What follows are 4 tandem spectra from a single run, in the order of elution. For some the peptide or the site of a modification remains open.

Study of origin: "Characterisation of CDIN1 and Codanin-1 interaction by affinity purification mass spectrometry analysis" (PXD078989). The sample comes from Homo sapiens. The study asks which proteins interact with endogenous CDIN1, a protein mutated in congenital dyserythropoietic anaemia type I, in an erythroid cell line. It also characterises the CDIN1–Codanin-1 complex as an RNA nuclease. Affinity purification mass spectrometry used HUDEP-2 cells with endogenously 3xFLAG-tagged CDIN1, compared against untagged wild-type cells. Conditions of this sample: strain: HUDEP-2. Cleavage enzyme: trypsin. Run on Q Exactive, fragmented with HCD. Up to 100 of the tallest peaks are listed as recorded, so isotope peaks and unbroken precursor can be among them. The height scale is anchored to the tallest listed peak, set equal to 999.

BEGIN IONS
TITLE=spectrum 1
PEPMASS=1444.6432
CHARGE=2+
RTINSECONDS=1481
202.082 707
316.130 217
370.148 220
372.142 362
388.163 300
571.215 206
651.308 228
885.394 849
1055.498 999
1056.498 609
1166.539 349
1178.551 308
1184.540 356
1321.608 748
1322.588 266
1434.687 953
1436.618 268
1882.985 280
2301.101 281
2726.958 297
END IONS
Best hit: SNWEAGNTFTC[+57.0215]SVLHEGLHN[-17.0265]HHTEK
Estimated confidence: long shot, 35%
Precursor neutral mass: 2887.272 Da
Marked peaks: b2 at 202.082 | internal-WE at 316.130 | b3-H2O at 370.148 | internal-HN[-17.0265]H at 372.142 | b3 at 388.163 | b5-NH3 at 571.215 | y7 at 885.394 | y9 at 1055.498 | y9 isotope at 1056.498 | y10-H2O at 1166.539 | y10 at 1184.540 | y11 at 1321.608 | y12 at 1434.687

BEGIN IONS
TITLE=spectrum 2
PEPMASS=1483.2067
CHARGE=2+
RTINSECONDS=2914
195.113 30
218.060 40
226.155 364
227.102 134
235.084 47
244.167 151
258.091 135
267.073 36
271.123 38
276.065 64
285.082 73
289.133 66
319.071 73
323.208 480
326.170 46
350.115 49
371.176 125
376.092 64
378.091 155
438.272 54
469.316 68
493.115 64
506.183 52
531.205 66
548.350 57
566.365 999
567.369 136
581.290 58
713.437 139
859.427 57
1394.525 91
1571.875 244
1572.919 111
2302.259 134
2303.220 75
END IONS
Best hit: unknown
Precursor neutral mass: 2964.399 Da

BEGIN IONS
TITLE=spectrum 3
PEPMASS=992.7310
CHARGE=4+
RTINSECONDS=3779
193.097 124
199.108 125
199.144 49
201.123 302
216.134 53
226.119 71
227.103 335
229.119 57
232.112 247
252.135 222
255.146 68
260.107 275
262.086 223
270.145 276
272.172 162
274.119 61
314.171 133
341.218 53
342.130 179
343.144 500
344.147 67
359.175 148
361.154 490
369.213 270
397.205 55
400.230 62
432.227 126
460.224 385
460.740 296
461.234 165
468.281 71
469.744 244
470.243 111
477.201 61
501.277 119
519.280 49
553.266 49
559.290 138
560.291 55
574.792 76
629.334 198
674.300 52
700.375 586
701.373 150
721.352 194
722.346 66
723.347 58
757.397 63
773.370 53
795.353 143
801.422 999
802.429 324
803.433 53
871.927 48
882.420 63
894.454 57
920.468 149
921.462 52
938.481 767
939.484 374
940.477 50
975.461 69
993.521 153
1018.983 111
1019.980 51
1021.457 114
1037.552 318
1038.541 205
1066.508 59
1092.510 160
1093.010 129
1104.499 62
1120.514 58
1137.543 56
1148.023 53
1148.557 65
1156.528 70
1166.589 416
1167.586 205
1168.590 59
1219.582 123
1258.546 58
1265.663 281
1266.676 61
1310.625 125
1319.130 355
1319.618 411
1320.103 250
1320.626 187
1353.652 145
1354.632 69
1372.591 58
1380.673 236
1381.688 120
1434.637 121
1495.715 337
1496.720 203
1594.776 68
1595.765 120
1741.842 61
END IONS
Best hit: unidentified
Precursor neutral mass: 3966.895 Da

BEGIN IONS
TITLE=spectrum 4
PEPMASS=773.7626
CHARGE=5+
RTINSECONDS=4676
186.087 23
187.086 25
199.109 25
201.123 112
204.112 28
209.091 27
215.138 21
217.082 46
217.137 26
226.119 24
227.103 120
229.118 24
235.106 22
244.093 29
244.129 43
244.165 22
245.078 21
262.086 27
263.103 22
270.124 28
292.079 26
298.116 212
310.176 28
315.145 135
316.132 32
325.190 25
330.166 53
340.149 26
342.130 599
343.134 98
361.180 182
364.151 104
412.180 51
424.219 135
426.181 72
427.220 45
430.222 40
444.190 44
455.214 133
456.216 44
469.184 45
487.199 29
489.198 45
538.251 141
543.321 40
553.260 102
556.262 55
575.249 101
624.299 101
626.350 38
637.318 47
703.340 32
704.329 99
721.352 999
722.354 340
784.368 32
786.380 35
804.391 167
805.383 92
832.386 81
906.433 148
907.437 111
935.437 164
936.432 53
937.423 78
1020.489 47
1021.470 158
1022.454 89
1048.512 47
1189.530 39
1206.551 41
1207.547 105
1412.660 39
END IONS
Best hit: DKVSLTC[+57.0215]MITDFFPEDITVEWQWNGQPAENYK selected as M+3
Estimated confidence: toss-up, 55%
Runners-up: DKVSLTC[+57.0215]MITDFFPEDITVEWQWN[+0.9840]GQPAENYK selected as M+2 [long shot, 30%]
A deamidated peptide is hard to tell from a heavier isotope of the unmodified one.
Precursor neutral mass: 3863.777 Da (M+3 peak)
Marked peaks (best match): internal-GQ at 186.087 | internal-SL at 201.123 | internal-LT at 215.138 | internal-TD at 217.082 | b2-H2O at 226.119 | b2-NH3 at 227.103 | internal-DI at 229.118 | internal-DF-CO at 235.106 | internal-EN at 244.093 | b2 at 244.129 | internal-ED at 245.078 | internal-TC[+57.0215] at 262.086 | internal-DF at 263.103 | internal-C[+57.0215]M at 292.079 | y2 at 310.176 | internal-WQ at 315.145 | b3-H2O at 325.190 | internal-ITD at 330.166 | internal-PED at 342.130 | internal-PED isotope at 343.134 | y6^2 at 361.180 | internal-TDF at 364.151 | internal-PAEN at 412.180 | y3 at 424.219 | internal-EWQ at 444.190 | internal-PEDI at 455.214 | internal-PEDI isotope at 456.216 | internal-FPED at 489.198 | b5 at 543.321 | y4 at 553.260 | internal-PEDIT at 556.262 | internal-PAENY at 575.249 | y5 at 624.299 | b6-H2O at 626.350 | y6-H2O at 703.340 | y6-NH3 at 704.329 | y6 at 721.352 | y6 isotope at 722.354 | b7-H2O at 786.380 | b7 at 804.391 | y7-NH3 at 832.386 | y8 at 906.433 | a8 at 907.437 | b8 at 935.437 | b8 isotope at 936.432 | b9 at 1048.512 | y10-NH3 at 1189.530 | y10 at 1206.551 | y10 isotope at 1207.547 | b23-H2O^2 at 1412.660